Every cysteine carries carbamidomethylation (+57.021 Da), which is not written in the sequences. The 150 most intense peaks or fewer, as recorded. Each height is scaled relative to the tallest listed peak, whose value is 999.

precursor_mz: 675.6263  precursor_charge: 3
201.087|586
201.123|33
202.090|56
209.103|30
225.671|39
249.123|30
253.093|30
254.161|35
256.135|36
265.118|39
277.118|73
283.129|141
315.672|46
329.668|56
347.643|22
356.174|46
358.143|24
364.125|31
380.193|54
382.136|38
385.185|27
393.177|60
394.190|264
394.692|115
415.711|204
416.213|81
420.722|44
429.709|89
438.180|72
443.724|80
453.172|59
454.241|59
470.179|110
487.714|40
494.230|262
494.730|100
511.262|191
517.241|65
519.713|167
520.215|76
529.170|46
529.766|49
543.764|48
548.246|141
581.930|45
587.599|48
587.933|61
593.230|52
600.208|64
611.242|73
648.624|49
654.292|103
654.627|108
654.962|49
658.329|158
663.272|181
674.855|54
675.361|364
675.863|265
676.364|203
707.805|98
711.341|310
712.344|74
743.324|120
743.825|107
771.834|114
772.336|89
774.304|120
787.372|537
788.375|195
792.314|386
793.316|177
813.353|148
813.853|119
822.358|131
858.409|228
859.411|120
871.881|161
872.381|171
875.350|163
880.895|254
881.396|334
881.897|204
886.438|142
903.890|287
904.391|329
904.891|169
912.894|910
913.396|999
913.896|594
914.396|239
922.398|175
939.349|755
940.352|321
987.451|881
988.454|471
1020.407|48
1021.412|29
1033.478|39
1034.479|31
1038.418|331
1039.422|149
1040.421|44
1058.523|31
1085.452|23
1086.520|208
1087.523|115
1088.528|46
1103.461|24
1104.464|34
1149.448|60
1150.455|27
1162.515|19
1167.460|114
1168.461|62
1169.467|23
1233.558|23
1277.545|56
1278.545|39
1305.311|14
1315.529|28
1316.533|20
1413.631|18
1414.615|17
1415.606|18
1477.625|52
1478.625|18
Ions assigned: 201.087 is b2, 202.090 is b2 13C, 209.103 is int. HA, 249.123 is int. EF-CO, 253.093 is int. DH, 254.161 is int. PR, 265.118 is y2-H2O, 277.118 is int. EF, 283.129 is y2, 356.174 is b6^2, 364.125 is int. EDH-H2O, 382.136 is int. EDH, 393.177 is y4-H2O, 429.709 is b7^2, 438.180 is y8-CH4SO^2, 453.172 is int. EDHA, 454.241 is b4, 470.179 is y8^2, 487.714 is y9-CH4SO^2, 494.230 is b8^2, 494.730 is b8^2 13C, 511.262 is int. EPRQ, 519.713 is y9^2, 520.215 is y9^2 13C, 529.170 is int. M[Oxidation]EDH, 543.764 is b9^2, 548.246 is y5, 654.292 is precursor-CH4SO^3, 654.627 is precursor-CH4SO^3 13C, 654.962 is precursor-CH4SO^3 13C2, 658.329 is int. PRQEF, 663.272 is y6, 711.341 is b6, 712.344 is b6 13C, 774.304 is y7-H2O, 787.372 is int. PRQEFE, 788.375 is int. PRQEFE 13C, 792.314 is y7, 793.316 is y7 13C, 858.409 is b7, 859.411 is b7 13C, 871.881 is b15^2, 872.381 is b15^2 13C, 875.350 is y8-CH4SO, 880.895 is y15-CH4SO^2, 881.396 is y15-CH4SO^2 13C, 881.897 is y15-CH4SO^2 13C2, 903.890 is y15-H2O^2, 904.391 is y15-H2O^2 13C, 904.891 is y15-H2O^2 13C2, 912.894 is y15^2, 913.396 is y15^2 13C, 913.896 is y15^2 13C2, 914.396 is y15^2 13C3, 922.398 is b16^2, 939.349 is y8, 940.352 is y8 13C, 987.451 is b8, 988.454 is b8 13C, 1020.407 is y9-H2O, 1021.412 is y9-H2O 13C, 1038.418 is y9, 1039.422 is y9 13C, 1040.421 is y9 13C2, 1058.523 is a9, 1086.520 is b9, 1087.523 is b9 13C, 1088.528 is b9 13C2, 1103.461 is y10-CH4SO, 1149.448 is y10-H2O, 1150.455 is y10-H2O 13C, 1167.460 is y10, 1168.461 is y10 13C, 1169.467 is y10 13C2, 1233.558 is b10, 1413.631 is b12-CH4SO, 1477.625 is b12, 1478.625 is b12 13C
Best candidate: AEPRQEFEVM[Oxidation]EDHAGTY, 99%
Mods: oxidation on M10 | Chemical formula: C86H125N23O32S | Theoretical neutral mass: 2023.8582 Da | Matched intensity: 78% | Backbone bonds with an ion: 11 of 16 | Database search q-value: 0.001 | Source protein: Microtubule-associated protein tau (MAPT, P10636) | Location: 2-18 | Observed mass: 2023.857 Da

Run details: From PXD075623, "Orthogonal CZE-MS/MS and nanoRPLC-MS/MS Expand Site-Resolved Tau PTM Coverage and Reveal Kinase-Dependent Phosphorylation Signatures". Species of origin: Homo sapiens. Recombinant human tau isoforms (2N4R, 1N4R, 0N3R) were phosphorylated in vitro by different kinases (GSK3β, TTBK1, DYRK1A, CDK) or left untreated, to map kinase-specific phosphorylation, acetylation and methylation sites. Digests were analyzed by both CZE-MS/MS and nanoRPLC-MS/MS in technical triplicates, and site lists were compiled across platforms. FASP digestion: DTT reduction, iodoacetamide alkylation, overnight trypsin; CZE-MS/MS or nanoRPLC (C18, 70 min gradient) coupled to Orbitrap Exploris 480, DDA; search with variable phosphorylation, ptmRS localization. Sample conditions: material: recombinant tau protein; treatment: GSK3β in vitro phosphorylation; tau isoform: 2N4R. Protein digestion was performed with trypsin. MS2 spectra: HCD, acquired on Orbitrap Exploris 480.